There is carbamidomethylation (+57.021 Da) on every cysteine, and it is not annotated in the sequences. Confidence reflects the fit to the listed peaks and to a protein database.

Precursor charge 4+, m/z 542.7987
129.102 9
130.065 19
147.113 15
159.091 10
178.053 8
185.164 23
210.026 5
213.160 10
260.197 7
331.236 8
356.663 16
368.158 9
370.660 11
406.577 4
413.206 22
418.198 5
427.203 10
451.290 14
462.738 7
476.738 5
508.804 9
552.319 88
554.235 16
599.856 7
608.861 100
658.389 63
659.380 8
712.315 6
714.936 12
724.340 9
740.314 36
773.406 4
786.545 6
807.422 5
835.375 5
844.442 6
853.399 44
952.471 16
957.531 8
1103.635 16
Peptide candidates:
* TEHWWLVISDDKTLLAIK (99%)
Mods: none; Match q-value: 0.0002; Source protein: Pre-mRNA-splicing factor brr2 (brr2, Q9UT24); Protein positions: 2101-2118; Precursor neutral mass: 2167.166 Da; Residues whose order the peaks leave open: T1-H3, K12-L15
Fragment matches:
mz,ion
129.102,y1-H2O
147.113,y1
159.091,immonium W
185.164,internal LV-CO
213.160,internal LV
260.197,y2
331.236,y3
368.158,b3
370.660,b5 2+
418.198,b6-H2O 2+
427.203,b6 2+
451.290,y8 2+
476.738,b7 2+
508.804,y9 2+
552.319,y10 2+
554.235,b4
599.856,y11-H2O 2+
608.861,y11 2+
658.389,y12 2+
714.936,y13 2+
740.314,b5
786.545,y7
853.399,b6
952.471,b7
1103.635,y10

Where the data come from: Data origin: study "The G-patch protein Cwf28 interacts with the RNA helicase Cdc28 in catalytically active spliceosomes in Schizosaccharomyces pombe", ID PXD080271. Material from Schizosaccharomyces pombe was analysed. Sample details: strain: h- cwf28-TAP::KanMX4; genotype: Cwf28 C-terminally TAP-tagged; material: tandem affinity purification eluate from cells; treatment: bait: Cwf28-TAP; medium: YE + 5S, 32 °C; extract: tandem affinity purification, tryptic digest. Peptides were produced with trypsin as the protease. Mass spectrometer: LTQ Orbitrap Elite. Fragmentation method: HCD.